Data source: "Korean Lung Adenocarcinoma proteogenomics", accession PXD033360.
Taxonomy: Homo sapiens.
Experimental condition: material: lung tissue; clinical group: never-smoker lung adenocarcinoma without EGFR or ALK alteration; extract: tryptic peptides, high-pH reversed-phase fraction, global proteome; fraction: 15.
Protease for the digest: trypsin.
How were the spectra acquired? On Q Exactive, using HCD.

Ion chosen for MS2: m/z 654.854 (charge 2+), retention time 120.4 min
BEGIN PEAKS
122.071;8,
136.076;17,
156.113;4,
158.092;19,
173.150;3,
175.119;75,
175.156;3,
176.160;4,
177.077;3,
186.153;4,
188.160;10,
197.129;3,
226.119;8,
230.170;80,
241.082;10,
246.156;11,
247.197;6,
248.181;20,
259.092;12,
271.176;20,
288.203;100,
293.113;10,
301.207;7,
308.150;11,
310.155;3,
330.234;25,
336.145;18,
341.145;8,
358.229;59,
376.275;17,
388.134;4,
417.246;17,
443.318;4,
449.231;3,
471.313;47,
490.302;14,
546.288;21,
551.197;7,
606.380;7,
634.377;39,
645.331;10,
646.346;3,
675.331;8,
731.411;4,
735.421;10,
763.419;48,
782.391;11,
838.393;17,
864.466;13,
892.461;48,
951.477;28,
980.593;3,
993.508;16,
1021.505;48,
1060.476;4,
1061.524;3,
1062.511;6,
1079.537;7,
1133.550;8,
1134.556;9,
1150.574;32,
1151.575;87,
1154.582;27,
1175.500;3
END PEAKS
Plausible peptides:
1. [+229.1629]-QLYEEEIR, 99%
PTMs: a TMT 6/10/11-plex tag on the N-terminus
Molecular formula: C55[13C]4H94N13[15N]O19
Share of listed intensity explained: 68%
Observed mass: 1307.693 Da
Order not shown by the fragments: none
What each peak is: 136.076: imm(Y), 158.092: y1-NH3, 175.119: y1, 230.170: cleaved tag, 241.082: int EE-H2O, 259.092: int EE, 271.176: y2-NH3, 288.203: y2, 293.113: int YE, 330.234: a1, 358.229: b1, 388.134: int EEE, 417.246: y3, 443.318: a2, 471.313: b2, 546.288: y4, 551.197: int YEEE, 606.380: a3, 634.377: b3, 646.346: p-NH3²⁺, 675.331: y5, 735.421: a4, 763.419: b4, 838.393: y6, 864.466: a5, 892.461: b5, 951.477: y7, 993.508: a6, 1021.505: b6